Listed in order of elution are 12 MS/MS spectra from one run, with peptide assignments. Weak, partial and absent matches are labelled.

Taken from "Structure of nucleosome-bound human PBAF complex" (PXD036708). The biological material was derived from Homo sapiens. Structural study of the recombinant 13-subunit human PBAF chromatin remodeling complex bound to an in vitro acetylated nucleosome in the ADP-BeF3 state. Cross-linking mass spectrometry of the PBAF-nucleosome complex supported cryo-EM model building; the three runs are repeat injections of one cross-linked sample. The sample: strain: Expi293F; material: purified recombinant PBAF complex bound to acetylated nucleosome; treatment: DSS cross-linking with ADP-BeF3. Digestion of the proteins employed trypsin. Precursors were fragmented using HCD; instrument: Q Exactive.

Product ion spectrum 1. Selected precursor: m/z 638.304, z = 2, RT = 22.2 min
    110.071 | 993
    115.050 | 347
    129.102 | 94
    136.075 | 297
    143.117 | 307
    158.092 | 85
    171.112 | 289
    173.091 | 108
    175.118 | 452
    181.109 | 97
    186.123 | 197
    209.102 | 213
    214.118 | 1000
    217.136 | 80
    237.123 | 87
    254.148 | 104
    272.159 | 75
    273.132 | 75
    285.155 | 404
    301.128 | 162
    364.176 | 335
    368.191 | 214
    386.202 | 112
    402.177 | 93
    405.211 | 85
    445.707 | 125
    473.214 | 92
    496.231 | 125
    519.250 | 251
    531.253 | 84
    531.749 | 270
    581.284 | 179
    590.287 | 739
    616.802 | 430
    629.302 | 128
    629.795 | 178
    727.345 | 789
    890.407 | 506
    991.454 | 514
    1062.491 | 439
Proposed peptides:
#1 (+43.01)-AVATYHANTER 90%
Elemental formula: C53H82N18O19
Source protein: SWI/SNF-related matrix-associated actin-dependent regulator of chromatin subfamily A member 4 (SMARCA4, P51532)
Ion assignments: 110.07 Imm-H, 115.05 b1, 136.08 Imm-Y, 143.12 internal VA-CO, 158.09 y1-NH3, 171.11 internal VA, 173.09 internal AT, 175.12 y1, 181.11 internal HA-CO, 186.12 a2, 209.10 internal HA, 214.12 b2, 254.15 internal VAT-H2O, 272.16 internal VAT, 273.13 internal YH-CO, 285.16 b3, 301.13 internal YH, 364.18 y6++, 368.19 b4-H2O, 386.20 b4, 402.18 internal TYH, 405.21 y3, 445.71 y7++, 473.21 internal ATYH, 496.23 y8++, 519.25 y4, 531.25 b5-H2O, 531.75 y9++, 581.28 y10++, 590.29 y5, 629.30 precursor-H2O++, 629.80 precursor-NH3++, 727.35 y6, 890.41 y7, 991.45 y8, 1062.49 y9

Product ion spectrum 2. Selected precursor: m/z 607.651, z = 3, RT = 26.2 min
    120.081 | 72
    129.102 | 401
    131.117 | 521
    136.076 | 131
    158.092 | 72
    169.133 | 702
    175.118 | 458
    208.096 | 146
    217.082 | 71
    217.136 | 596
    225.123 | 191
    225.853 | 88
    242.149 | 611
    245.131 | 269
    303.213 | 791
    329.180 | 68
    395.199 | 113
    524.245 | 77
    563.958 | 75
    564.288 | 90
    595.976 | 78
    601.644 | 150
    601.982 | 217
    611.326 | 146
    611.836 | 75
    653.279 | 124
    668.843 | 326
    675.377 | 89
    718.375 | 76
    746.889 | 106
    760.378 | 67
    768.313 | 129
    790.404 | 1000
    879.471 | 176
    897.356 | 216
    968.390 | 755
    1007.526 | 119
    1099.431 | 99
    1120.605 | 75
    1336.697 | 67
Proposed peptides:
#1 LQSGVN(+0.98)TLQGFKEDKR 99%
Elemental formula: C78H129N23O27
Source protein: Bromodomain-containing protein 7 (BRD7, Q9NPI1)
Ion assignments: 120.08 Imm-F, 158.09 y1-NH3, 175.12 y1, 217.08 internal N(+0.98)T, 225.12 b2-NH3, 242.15 b2, 303.21 y2, 329.18 b3, 601.64 precursor-H2O+++, 601.98 precursor-NH3+++, 611.33 y10++, 668.84 y11++, 675.38 y5, 718.38 y12++, 746.89 y13++, 790.40 y14++, 879.47 y7, 1007.53 y8, 1120.61 y9

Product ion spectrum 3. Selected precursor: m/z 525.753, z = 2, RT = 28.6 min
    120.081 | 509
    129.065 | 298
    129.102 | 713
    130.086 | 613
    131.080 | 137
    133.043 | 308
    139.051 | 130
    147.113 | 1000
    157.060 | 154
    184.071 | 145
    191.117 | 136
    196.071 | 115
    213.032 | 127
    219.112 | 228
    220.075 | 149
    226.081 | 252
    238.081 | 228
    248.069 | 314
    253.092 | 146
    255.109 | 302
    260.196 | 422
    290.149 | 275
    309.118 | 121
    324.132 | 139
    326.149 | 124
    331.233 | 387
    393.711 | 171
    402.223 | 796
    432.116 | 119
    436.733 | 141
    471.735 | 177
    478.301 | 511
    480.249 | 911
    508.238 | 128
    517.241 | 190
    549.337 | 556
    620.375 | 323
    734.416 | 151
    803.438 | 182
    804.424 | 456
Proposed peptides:
#1 SC(+57.02)S(-18.01)NAAFALK 85%
#2 S(-18.01)C(+57.02)SNAAFALK 5%
Elemental formula: C45H71N13O14S
Source protein: AT-rich interactive domain-containing protein 2 (ARID2, Q68CP9)
Ion assignments, taking the likeliest candidate: 120.08 Imm-F, 129.10 y1-H2O, 130.09 y1-NH3, 133.04 Imm-C(cam), 147.11 y1, 184.07 internal S(-18.01)N, 191.12 internal AF-CO, 219.11 internal AF, 220.08 a2, 248.07 b2, 255.11 internal S(-18.01)NA, 260.20 y2, 290.15 internal AAF, 331.23 y3, 393.71 y8-NH3++, 402.22 y8++, 478.30 y4, 517.24 precursor-NH3++, 549.34 y5, 620.38 y6, 734.42 y7, 803.44 y8

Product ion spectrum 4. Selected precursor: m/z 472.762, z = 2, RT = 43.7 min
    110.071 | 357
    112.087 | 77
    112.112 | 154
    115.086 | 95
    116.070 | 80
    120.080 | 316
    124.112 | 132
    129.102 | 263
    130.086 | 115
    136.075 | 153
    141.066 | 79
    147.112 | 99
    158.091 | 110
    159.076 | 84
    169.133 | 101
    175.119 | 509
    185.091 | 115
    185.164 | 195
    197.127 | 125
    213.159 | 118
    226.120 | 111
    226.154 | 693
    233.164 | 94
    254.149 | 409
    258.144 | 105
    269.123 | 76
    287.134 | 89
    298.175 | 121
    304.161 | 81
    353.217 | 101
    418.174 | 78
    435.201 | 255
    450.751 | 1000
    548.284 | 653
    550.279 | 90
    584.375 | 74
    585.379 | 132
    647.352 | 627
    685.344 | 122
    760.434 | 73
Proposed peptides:
#1 T(-18.01)TLVIMER 45%
#2 TT(-18.01)LVIMER 45%
Source protein: Importin subunit beta-1 (KPNB1, Q14974)
Ion assignments, taking the likeliest candidate: 112.09 Imm-R-NH3, 158.09 y1-NH3, 175.12 y1, 185.09 b2, 287.13 y2-NH3, 298.18 b3, 304.16 y2, 418.17 y3-NH3, 435.20 y3, 548.28 y4, 647.35 y5, 760.43 y6

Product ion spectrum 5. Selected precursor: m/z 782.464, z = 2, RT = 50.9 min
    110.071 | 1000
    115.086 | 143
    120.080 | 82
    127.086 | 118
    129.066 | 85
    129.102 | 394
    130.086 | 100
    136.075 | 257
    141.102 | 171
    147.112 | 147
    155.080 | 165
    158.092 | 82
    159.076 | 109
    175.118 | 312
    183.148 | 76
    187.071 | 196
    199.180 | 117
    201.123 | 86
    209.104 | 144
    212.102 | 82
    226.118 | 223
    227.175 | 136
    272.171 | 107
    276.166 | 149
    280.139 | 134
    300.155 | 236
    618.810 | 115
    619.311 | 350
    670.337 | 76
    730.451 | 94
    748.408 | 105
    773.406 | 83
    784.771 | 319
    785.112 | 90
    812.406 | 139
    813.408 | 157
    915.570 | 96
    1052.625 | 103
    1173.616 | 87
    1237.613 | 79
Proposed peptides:
#1 DALVLHK(+57.02)VLLETR 70%
Ion assignments: 110.07 Imm-H, 158.09 y1-NH3, 159.08 a2, 175.12 y1, 187.07 b2, 276.17 y2, 300.16 b3, 730.45 y6, 1052.63 y8

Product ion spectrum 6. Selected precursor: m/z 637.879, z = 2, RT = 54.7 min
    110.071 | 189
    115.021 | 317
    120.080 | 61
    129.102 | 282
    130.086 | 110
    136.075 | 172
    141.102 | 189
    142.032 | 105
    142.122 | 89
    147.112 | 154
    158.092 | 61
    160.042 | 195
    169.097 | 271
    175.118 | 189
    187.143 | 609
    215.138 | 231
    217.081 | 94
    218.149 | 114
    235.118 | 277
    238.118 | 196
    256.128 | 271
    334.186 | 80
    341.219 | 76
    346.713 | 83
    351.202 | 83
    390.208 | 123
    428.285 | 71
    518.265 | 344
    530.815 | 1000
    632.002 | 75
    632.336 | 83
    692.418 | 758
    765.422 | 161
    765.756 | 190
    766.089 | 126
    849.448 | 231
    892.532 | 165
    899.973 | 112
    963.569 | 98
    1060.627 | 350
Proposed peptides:
#1 TLPASIPHVIAR 90%
Elemental formula: C58H99N17O15
Source protein: Actin-related protein 8 (ACTR8, Q9H981)
Ion assignments: 110.07 Imm-H, 141.10 internal PA-CO, 158.09 y1-NH3, 169.10 internal PA, 175.12 y1, 187.14 a2, 215.14 b2, 235.12 internal PH, 238.12 internal PAS-H2O, 256.13 internal PAS, 334.19 internal PHV, 346.71 y6++, 530.82 y10++, 692.42 y6, 892.53 y8, 963.57 y9, 1060.63 y10

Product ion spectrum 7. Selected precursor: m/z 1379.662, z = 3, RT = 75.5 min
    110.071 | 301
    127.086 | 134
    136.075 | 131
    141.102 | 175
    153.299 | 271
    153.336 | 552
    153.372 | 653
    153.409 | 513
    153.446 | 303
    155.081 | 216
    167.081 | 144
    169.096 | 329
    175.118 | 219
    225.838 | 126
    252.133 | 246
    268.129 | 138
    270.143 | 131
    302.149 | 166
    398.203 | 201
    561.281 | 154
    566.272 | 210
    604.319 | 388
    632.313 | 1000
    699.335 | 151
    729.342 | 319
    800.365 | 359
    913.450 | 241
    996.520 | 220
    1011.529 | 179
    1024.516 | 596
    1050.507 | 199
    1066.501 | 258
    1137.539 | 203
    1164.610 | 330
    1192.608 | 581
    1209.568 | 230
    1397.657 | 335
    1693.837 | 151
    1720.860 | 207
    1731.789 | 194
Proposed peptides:
#1 (+57.02)-RPSYAPPPTPAPATQMPSTPGFVGYNPYSHLAYNNYR 35%
Ion assignments: 110.07 Imm-H, 127.09 internal PG-CO, 136.08 Imm-Y, 141.10 internal AP-CO, 155.08 internal PG, 169.10 internal AP, 175.12 y1, 252.13 internal TPA-H2O, 270.14 internal TPA, 302.15 internal PGF, 398.20 internal PATQ, 561.28 b4, 566.27 y4, 604.32 a5, 632.31 b5, 699.34 y11++, 800.37 y6, 913.45 y7, 996.52 a9, 1024.52 b9, 1050.51 y8, 1066.50 y18++, 1137.54 y9, 1164.61 a11, 1192.61 b11, 1397.66 y11, 1720.86 b16, 1731.79 y14

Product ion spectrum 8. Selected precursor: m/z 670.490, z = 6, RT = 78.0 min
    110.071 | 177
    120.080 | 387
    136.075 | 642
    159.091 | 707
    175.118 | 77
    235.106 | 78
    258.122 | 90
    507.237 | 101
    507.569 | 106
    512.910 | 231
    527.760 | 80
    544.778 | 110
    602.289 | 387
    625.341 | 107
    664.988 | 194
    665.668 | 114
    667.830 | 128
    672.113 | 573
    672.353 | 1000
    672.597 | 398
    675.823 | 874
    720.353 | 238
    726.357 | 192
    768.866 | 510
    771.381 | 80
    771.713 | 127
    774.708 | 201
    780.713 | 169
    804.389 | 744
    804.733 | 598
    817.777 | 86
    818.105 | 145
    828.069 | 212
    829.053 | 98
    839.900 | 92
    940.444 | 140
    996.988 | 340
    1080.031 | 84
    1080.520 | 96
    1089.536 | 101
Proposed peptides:
#1 PDLHEDNVTEQTHHIIIPSYAAWFDYNSVHAIER 90%
Elemental formula: C181H261N49O56
Source protein: SWI/SNF complex subunit SMARCC2 (SMARCC2, Q8TAQ2)
Ion assignments: 110.07 Imm-H, 120.08 Imm-F, 136.08 Imm-Y, 159.09 Imm-W, 175.12 y1, 235.11 internal YA, 258.12 internal AW, 512.91 y12+++, 544.78 y9++, 602.29 y10++, 625.34 y5, 664.99 b17+++, 675.82 y11++, 726.36 b19+++, 768.87 y12++, 780.71 b20+++, 804.39 y13++, 828.07 b22+++, 839.90 y14++, 940.44 b16++, 996.99 b17++, 1080.03 b19-H2O++, 1080.52 b19-NH3++

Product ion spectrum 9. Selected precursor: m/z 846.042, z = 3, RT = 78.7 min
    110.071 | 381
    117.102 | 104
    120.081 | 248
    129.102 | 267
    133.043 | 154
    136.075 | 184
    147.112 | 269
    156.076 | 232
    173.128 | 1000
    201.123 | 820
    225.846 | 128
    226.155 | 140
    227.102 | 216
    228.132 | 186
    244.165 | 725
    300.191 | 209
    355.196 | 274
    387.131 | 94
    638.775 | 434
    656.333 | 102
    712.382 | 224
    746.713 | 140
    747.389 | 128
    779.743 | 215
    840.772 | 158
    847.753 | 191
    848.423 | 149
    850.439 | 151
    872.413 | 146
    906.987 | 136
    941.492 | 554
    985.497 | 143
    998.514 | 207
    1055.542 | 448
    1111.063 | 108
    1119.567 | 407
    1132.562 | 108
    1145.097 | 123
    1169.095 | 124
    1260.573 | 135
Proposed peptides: no confident match

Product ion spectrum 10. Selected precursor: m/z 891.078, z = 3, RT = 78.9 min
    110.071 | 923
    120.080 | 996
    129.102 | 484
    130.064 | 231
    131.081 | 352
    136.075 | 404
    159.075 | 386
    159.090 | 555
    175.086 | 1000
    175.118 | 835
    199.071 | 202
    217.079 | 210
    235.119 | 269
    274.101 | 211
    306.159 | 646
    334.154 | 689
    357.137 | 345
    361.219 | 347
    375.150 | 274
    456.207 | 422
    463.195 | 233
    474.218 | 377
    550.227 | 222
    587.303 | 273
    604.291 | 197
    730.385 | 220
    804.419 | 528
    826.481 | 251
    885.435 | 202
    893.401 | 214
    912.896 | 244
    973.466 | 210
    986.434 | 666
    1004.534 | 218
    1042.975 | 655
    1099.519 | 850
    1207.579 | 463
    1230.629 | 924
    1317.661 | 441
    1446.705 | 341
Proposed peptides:
#1 SADTVIIFDSDWNPHQDLQAQDR 99%
Elemental formula: C115H171N33O41
Source protein: SWI/SNF-related matrix-associated actin-dependent regulator of chromatin subfamily A member 4 (SMARCA4, P51532)
Ion assignments: 110.07 Imm-H, 120.08 Imm-F, 131.08 a2, 159.08 b2, 159.09 Imm-W, 175.12 y1, 235.12 internal PH, 274.10 b3, 357.14 b4-H2O, 375.15 b4, 456.21 b5-H2O, 474.22 b5, 587.30 b6, 604.29 y10++, 730.39 y6, 912.90 y15++, 973.47 y8, 986.43 y16++, 1042.98 y17++, 1099.52 y18++, 1207.58 y10

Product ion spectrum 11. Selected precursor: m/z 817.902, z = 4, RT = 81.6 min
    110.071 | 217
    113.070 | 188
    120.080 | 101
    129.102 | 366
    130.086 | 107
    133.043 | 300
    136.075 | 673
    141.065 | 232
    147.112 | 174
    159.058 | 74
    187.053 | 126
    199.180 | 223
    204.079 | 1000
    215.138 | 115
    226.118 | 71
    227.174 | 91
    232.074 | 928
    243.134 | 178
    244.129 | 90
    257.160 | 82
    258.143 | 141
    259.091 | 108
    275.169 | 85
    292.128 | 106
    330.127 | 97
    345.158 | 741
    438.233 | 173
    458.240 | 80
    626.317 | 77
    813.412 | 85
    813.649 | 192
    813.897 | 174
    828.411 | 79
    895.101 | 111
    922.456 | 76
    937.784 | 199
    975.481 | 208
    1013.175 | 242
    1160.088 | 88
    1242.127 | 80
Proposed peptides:
#1 C(+57.02)ALIEEAYGLDKIEFLQSHENQEIYQK 90%
Elemental formula: C145H222N36O48S
Ion assignments: 110.07 Imm-H, 120.08 Imm-F, 129.10 y1-H2O, 130.09 y1-NH3, 133.04 a1, 136.08 Imm-Y, 147.11 y1, 199.18 internal LI-CO, 204.08 a2, 215.14 internal IE-CO, 227.17 internal LI, 232.07 b2, 243.13 internal IE, 244.13 internal DK, 257.16 y2-H2O, 258.14 y2-NH3, 259.09 internal EE, 275.17 y2, 292.13 internal YQ, 330.13 internal EEA, 345.16 b3, 438.23 y3, 458.24 b4, 813.65 precursor-NH3++++, 813.90 precursor-NH3++++ isotope, 922.46 y7, 937.78 y23+++, 975.48 y24+++, 1013.18 y25+++, 1160.09 y19++

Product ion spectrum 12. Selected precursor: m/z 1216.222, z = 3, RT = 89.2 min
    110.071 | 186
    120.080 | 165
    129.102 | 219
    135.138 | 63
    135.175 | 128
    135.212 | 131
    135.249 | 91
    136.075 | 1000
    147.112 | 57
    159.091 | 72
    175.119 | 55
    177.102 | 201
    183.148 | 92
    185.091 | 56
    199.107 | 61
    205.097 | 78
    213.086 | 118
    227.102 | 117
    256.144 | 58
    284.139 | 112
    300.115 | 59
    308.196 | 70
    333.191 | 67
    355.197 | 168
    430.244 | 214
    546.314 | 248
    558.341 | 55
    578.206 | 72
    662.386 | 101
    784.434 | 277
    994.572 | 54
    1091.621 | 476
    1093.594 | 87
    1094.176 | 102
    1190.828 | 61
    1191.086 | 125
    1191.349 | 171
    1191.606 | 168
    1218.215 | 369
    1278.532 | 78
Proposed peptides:
#1 GFYPDSYDTWVHSNDVDAEIEDPPIPEKPWK 90%
Elemental formula: C168H232N38O54
Source protein: SWI/SNF complex subunit SMARCC1 (SMARCC1, Q92922)
Ion assignments: 110.07 Imm-H, 120.08 Imm-F, 129.10 y1-H2O, 136.08 Imm-Y, 147.11 y1, 159.09 Imm-W, 177.10 a2, 185.09 internal PD-CO, 199.11 internal PE-CO, 205.10 b2, 213.09 internal PD, 227.10 internal PE, 256.14 internal PW-CO, 284.14 internal PW, 308.20 internal PPI, 333.19 y2, 355.20 internal PEK, 430.24 y3, 546.31 y9++, 558.34 y4, 578.21 internal PDSYD, 662.39 internal PPIPEK, 784.43 y6, 994.57 y8, 1091.62 y9, 1278.53 b22++